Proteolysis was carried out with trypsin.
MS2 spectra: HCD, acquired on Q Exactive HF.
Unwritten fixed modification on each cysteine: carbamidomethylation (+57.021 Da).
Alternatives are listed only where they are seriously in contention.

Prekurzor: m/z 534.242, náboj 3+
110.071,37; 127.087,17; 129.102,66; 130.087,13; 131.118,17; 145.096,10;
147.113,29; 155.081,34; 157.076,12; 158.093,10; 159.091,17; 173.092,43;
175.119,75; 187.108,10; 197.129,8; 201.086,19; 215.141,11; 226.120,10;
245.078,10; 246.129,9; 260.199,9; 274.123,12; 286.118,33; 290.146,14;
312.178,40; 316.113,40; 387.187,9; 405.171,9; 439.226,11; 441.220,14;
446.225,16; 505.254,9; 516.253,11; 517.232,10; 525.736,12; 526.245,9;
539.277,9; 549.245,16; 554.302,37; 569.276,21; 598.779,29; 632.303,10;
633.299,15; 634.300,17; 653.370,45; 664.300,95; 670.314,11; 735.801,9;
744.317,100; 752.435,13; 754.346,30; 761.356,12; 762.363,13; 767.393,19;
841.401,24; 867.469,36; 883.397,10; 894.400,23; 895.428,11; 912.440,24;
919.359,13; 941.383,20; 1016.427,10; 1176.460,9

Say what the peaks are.
175.12 y1 +R, 312.18 y2 +H, 441.22 y3 +E, 569.28 y4 +Q, 941.38 y7 +PCD, 549.25 y8++ +R, 598.78 y9++ +V, 664.30 y10++ +M, 744.32 y11++ +C, 274.12 b2 +LC, 158.09 y1-NH3, 735.80 y11-NH3++, 246.13 a2, 110.07 H immonium

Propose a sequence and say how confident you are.
LCMVRPCDQEHR (confidence 99%)

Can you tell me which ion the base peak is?
You are looking at y11++ at m/z 744.317, which corresponds to the last 11 residues (CMVRPCDQEHR), charge 2+.

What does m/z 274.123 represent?
Identity of m/z 274.123: b2 - the first 2 residues (LC), charge 1+.